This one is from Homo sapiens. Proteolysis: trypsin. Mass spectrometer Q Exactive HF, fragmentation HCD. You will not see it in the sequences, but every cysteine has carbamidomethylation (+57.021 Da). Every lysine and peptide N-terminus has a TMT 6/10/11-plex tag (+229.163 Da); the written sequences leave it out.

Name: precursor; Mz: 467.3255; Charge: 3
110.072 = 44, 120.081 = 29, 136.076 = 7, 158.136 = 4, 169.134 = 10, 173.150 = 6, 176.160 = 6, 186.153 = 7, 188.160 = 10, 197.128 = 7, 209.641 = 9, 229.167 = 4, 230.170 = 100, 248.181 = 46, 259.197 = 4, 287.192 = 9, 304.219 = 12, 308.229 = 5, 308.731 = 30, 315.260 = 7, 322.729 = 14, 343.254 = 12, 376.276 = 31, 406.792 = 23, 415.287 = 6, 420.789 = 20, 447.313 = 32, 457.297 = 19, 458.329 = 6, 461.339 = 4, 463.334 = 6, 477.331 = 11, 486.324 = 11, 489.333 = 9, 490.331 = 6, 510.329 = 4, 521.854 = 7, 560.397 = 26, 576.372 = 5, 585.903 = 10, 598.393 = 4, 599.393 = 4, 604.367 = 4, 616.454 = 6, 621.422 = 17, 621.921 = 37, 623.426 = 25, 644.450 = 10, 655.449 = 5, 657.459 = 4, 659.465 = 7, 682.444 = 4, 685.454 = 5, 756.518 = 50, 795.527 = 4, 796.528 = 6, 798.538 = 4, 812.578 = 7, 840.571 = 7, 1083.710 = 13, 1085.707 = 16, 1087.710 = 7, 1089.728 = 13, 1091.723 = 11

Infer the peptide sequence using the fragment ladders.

Given a precursor m/z of 467.3255 and a charge of 3+, the neutral mass equals 1398.955 Da.

Take water plus a proton (19.018) as the start and read the y series from the C-terminus:
y1 376.276: +357.258 = K(+229.16)
y2 447.313: +71.037 = A
y3 560.397: +113.084 = L/I
y4 659.465: +99.068 = V
y5 756.518: +97.053 = P
The gap from the last y ion to the whole peptide (MH+) is 643.44, which corresponds to maybe G + K(+229.16), after taking off the terminal +229.16; order not shown

For the b series, read from the N-terminus and start from a proton (1.007):
b1 287.192: +286.185 = G with the terminal +229.16
b2 644.450: +357.258 = K(+229.16)
b4 840.571: +196.121 = maybe P + V; order not shown
Difference between MH+ less water and the last b ion: 541.38 = a gap, not read here

The matching peptide is GKPVLAK; 1398.953 Da is its calculated mass. The masses do not tell L from I, so that choice is not read from the ladders.

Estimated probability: 99%
Annotation:
| m/z | ion |
|---|---|
| 230.170 | tag ion |
| 259.197 | a1 |
| 287.192 | b1 |
| 322.729 | b2(2+) |
| 376.276 | y1 |
| 420.789 | b4(2+) |
| 447.313 | y2 |
| 477.331 | b5(2+) |
| 560.397 | y3 |
| 616.454 | a2 |
| 644.450 | b2 |
| 659.465 | y4 |
| 756.518 | y5 |
| 812.578 | a4 |
| 840.571 | b4 |